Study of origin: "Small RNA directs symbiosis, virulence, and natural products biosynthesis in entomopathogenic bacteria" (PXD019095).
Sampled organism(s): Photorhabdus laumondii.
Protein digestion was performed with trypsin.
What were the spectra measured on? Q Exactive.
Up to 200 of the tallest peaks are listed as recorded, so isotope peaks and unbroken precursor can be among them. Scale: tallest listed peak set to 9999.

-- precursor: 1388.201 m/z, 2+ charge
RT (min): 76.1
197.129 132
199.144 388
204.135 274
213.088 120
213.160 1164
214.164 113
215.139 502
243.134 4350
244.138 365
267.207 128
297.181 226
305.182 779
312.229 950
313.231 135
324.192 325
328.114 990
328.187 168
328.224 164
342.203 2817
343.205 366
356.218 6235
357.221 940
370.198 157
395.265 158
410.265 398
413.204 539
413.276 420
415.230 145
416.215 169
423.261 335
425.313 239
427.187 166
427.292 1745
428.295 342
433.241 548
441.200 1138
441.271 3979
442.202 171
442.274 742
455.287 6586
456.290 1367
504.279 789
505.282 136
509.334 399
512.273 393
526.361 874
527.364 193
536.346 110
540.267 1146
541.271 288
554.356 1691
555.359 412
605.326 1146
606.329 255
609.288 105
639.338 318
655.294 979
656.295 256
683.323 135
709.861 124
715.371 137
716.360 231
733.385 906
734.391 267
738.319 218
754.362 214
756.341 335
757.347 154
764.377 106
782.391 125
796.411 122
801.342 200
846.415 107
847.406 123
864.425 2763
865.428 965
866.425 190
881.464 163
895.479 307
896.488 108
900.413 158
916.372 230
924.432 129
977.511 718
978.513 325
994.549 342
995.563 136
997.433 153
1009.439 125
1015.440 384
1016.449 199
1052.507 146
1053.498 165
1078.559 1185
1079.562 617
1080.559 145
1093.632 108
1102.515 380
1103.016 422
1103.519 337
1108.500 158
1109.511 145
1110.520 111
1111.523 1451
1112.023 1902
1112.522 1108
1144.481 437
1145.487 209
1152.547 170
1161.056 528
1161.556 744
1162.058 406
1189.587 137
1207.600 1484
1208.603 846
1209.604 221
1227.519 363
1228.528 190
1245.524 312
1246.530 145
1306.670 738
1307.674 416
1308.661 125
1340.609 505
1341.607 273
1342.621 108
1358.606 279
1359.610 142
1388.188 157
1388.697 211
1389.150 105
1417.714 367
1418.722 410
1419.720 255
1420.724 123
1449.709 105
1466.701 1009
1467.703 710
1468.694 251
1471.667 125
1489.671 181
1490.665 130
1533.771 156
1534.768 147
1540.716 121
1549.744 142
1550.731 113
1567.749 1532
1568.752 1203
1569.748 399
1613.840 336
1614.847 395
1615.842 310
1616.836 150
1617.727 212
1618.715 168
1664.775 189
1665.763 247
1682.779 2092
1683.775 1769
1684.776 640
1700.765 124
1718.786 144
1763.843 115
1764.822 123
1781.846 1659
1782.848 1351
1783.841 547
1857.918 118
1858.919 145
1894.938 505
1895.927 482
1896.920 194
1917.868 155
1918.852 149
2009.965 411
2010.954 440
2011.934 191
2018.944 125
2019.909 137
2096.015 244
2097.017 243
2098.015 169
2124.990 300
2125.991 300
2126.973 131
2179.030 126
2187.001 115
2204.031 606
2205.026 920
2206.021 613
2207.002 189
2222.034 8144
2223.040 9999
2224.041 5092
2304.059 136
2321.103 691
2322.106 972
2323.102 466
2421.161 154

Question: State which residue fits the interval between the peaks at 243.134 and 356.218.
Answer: That is a gap of 113.084, so it matches leucine or isoleucine (L/I) (residue mass 113.084).

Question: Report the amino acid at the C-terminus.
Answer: Lysine (K).

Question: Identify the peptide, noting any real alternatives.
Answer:
- IEIVVPDDIVDTC[Carbamidomethyl]VETIMQTAQTGK	confident

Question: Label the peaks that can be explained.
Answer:
197.129  internal VP
199.144  internal VV
204.135  y(2)
213.088  internal PD
213.160  internal IV
214.164  internal IV isotope
215.139  a(2)
243.134  b(2)
244.138  b(2) isotope
305.182  y(3)
312.229  internal IVV
313.231  internal IVV isotope
324.192  internal EIV-18
328.114  internal PDD
328.187  internal DIV
328.224  a(3)
342.203  internal EIV
343.205  internal EIV isotope
356.218  b(3)
357.221  b(3) isotope
415.230  y(4)-18
416.215  y(4)-17
427.187  internal VPDD
427.292  a(4)
428.295  a(4) isotope
433.241  y(4)
441.200  internal PDDI
441.271  internal EIVV
442.202  internal PDDI isotope
442.274  internal EIVV isotope
455.287  b(4)
456.290  b(4) isotope
504.279  y(5)
505.282  y(5) isotope
526.361  a(5)
527.364  a(5) isotope
536.346  b(5)-18
540.267  internal PDDIV
541.271  internal PDDIV isotope
554.356  b(5)
555.359  b(5) isotope
605.326  y(6)
606.329  y(6) isotope
655.294  internal PDDIVD
656.295  internal PDDIVD isotope
715.371  y(7)-18
716.360  y(7)-17
733.385  y(7)
734.391  y(7) isotope
846.415  y(8)-18
847.406  y(8)-17
864.425  y(8)
865.428  y(8) isotope
866.425  y(8) 2nd isotope
881.464  b(8)
977.511  y(9)
978.513  y(9) isotope
994.549  b(9)
995.563  b(9) isotope
1078.559  y(10)
1079.562  y(10) isotope
1080.559  y(10) 2nd isotope
1102.515  y(20)-18^2
1103.016  y(20)-18^2 isotope
1103.519  y(20)-18^2 2nd isotope
1111.523  y(20)^2
1112.023  y(20)^2 isotope
1112.522  y(20)^2 2nd isotope
1152.547  y(21)-17^2
1161.056  y(21)^2
1161.556  y(21)^2 isotope
1162.058  y(21)^2 2nd isotope
1189.587  y(11)-18
1207.600  y(11)
1208.603  y(11) isotope
1209.604  y(11) 2nd isotope
1306.670  y(12)
1307.674  y(12) isotope
1308.661  y(12) 2nd isotope
1388.188  p^2
1388.697  p^2 isotope
1466.701  y(13)
1467.703  y(13) isotope
1468.694  y(13) 2nd isotope
1549.744  y(14)-18
1550.731  y(14)-18 isotope
1567.749  y(14)
1568.752  y(14) isotope
1569.748  y(14) 2nd isotope
1664.775  y(15)-18
1665.763  y(15)-17
1682.779  y(15)
1683.775  y(15) isotope
1684.776  y(15) 2nd isotope
1763.843  y(16)-18
1764.822  y(16)-17
1781.846  y(16)
1782.848  y(16) isotope
1783.841  y(16) 2nd isotope
1894.938  y(17)
1895.927  y(17) isotope
1896.920  y(17) 2nd isotope
2009.965  y(18)
2010.954  y(18) isotope
2011.934  y(18) 2nd isotope
2124.990  y(19)
2125.991  y(19) isotope
2126.973  y(19) 2nd isotope
2204.031  y(20)-18
2205.026  y(20)-17
2206.021  y(20)-17 isotope
2207.002  y(20)-17 2nd isotope
2222.034  y(20)
2223.040  y(20) isotope
2224.041  y(20) 2nd isotope
2304.059  y(21)-17
2321.103  y(21)
2322.106  y(21) isotope
2323.102  y(21) 2nd isotope

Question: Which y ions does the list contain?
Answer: y2, y3, y4, y5, y6, y7, y8, y9, y10, y11, y12, y13, y14, y15, y16, y17, y18, y19, y20 and y21.

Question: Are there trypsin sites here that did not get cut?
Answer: Missed cleavages: none.

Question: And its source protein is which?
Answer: Nitrogen regulatory protein P-II (glnB, A0A6L9JPJ3), residues 61 to 85.